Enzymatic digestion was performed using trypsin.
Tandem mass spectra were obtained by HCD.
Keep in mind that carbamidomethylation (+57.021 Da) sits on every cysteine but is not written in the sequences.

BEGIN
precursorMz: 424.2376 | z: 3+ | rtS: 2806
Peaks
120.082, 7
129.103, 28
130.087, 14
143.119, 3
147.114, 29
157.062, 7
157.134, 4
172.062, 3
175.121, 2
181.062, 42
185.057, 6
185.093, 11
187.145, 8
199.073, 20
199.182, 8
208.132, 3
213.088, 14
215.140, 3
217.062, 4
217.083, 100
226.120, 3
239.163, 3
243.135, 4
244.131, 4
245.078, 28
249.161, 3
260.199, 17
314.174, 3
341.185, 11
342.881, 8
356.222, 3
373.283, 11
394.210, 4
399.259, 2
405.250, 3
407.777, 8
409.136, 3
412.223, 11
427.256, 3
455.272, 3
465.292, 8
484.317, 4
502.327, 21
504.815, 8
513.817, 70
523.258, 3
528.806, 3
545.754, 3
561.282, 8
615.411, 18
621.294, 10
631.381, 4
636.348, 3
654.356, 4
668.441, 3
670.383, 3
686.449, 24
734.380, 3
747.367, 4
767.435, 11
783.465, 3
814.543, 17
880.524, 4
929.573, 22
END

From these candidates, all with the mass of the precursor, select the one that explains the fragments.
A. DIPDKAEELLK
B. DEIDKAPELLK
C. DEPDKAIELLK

C (DEPDKAIELLK). Match counts for b and y ions: 5 for A, 7 for B and 13 for C.

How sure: almost certain
Fragment ions:
147.114: y1
260.199: y2
373.283: y3
187.145: y3^2
502.327: y4
615.411: y5
686.449: y6
814.543: y7
407.777: y7^2
929.573: y8
465.292: y8^2
513.817: y9^2
342.881: y9^3
245.078: b2
129.103: y1-18
130.087: y1-17
484.317: y4-18
668.441: y6-18
399.259: y7-17^2
504.815: y9-18^2
217.083: a2
185.093: internal PD-28
213.088: internal PD
215.140: internal IE-28
243.135: internal IE
244.131: internal DK
314.174: internal AIE
341.185: internal PDK
356.222: internal IEL
412.223: internal PDKA
427.256: internal AIEL